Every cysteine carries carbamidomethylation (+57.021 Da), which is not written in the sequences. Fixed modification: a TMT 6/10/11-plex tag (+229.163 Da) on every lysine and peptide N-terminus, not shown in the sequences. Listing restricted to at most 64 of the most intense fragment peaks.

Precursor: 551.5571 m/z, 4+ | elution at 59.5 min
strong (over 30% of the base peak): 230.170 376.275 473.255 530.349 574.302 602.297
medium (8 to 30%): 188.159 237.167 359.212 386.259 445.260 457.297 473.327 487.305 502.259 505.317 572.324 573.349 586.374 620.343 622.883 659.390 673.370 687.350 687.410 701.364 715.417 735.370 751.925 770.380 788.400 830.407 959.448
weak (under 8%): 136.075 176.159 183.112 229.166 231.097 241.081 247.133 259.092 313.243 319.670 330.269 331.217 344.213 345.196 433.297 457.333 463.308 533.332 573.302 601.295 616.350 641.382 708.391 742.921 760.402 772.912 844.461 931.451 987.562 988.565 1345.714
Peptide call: ENEVEEVKEEGPK, confident
Modified residues: only the fixed ones
Monoisotopic mass: 2202.1988 Da
Precursor mass error: +0.2 ppm
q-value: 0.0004
Protein: SERPINE1 mRNA-binding protein 1 (SERBP1, Q8NC51)
Position in protein: 274-286
Measured neutral mass: 2202.199 Da
Stretches of unproven order: none
Labelled peaks:
230.170 whole tag
231.097 int EE-CO
237.167 y2^2
241.081 int EE-H2O
259.092 int EE
331.217 a1
359.212 b1
376.275 y1
445.260 a2
457.333 int VK
473.255 b2
473.327 y2
487.305 int KE
530.349 y3
573.349 y6^2
574.302 a3
586.374 int EVK
602.297 b3
616.350 int KEE
622.883 y7^2
641.382 y4-H2O
659.390 y4
673.370 a4
687.410 y8^2
701.364 b4
708.391 b8^2
715.417 int EEVK
742.921 y9-H2O^2
751.925 y9^2
772.912 b9^2
830.407 b5
931.451 a6
959.448 b6

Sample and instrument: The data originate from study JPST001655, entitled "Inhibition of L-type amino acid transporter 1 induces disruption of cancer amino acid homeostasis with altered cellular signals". The sample under study is from Homo sapiens. Proteolysis was carried out with trypsin. Which instrument? Q Exactive.